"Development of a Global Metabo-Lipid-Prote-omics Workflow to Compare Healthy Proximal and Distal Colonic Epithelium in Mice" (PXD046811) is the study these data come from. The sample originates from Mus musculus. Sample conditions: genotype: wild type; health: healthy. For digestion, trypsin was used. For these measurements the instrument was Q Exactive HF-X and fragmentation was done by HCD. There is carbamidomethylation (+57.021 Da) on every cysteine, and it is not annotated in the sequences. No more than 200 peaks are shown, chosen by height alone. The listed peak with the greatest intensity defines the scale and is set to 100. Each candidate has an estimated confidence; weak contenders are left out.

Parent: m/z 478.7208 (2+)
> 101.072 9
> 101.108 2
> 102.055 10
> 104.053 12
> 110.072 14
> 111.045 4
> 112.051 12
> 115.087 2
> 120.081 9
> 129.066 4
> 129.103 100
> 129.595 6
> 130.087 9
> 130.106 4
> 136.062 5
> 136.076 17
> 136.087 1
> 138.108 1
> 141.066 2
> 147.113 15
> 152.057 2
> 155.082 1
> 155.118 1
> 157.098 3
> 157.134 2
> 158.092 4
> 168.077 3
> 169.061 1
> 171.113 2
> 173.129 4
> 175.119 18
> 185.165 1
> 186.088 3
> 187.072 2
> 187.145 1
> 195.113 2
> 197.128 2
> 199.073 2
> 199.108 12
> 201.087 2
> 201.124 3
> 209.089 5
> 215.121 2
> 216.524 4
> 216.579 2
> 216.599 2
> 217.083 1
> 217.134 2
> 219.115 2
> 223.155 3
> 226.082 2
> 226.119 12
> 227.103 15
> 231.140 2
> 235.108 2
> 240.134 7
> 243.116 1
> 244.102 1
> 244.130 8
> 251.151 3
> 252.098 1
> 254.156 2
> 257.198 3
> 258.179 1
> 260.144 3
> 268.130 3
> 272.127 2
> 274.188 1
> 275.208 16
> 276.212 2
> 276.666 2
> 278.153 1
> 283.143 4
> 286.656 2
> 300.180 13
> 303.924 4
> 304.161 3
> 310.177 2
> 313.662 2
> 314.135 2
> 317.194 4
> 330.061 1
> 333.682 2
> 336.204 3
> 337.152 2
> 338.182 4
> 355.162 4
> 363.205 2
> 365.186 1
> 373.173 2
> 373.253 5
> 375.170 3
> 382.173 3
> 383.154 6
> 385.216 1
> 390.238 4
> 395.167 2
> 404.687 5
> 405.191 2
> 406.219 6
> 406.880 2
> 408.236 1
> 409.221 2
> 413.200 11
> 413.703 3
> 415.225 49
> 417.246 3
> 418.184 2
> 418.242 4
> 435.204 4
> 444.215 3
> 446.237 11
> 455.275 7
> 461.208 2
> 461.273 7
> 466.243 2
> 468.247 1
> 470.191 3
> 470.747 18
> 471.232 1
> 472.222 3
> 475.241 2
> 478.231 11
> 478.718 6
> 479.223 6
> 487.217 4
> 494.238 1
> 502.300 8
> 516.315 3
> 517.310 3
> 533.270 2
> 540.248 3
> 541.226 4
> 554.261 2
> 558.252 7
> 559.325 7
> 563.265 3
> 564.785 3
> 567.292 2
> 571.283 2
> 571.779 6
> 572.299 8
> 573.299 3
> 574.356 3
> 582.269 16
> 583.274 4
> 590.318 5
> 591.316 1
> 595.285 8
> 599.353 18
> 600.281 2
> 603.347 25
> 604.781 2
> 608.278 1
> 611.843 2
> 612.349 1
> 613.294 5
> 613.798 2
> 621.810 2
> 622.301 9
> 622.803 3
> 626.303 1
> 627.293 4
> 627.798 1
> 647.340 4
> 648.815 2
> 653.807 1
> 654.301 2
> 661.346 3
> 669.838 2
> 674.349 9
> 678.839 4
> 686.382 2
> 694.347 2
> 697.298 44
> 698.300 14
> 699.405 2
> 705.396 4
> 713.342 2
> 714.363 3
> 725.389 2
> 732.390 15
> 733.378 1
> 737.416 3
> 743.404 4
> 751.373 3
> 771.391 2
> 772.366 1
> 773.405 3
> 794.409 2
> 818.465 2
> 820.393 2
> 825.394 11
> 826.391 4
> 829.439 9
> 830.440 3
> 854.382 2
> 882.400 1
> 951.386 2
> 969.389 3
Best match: MKDFMER
How sure: 0.99
Modifications: none
Monoisotopic mass: 955.4256 Da
Explained intensity: 19%
Bonds covered: 6 of 6
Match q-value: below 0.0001
Protein match: Collagen alpha-4(VI) chain (Col6a4, A2AX52)
Location: 1049-1055
Stretches of unproven order: none
Assigned peaks:
175.119 → y1
304.161 → y2
435.204 → y3
582.269 → y4
697.298 → y5
825.394 → y6
413.200 → y6^2
260.144 → b2
375.170 → b3
158.092 → y1-NH3
404.687 → y6-NH3^2
243.116 → b2-NH3
383.154 → b6-NH3^2
478.718 → parent^2
101.108 → immonium K
102.055 → immonium E
104.053 → immonium M
120.081 → immonium F
405.191 → y6-NH3^2 M+1
413.703 → y6^2 M+1
479.223 → parent^2 M+1
583.274 → y4 M+1
698.300 → y5 M+1
826.391 → y6 M+1
Probably co-isolated: TVHAGEVGSPEVVR, charge 3, m/z 479.59; its peaks: b2 201.124, y2 274.188, b3 338.182, y3 373.253, b4 409.221, b5 466.243, y4 502.300, b6 595.285, y5 599.353, y6 686.382, y7 743.404, b8 751.373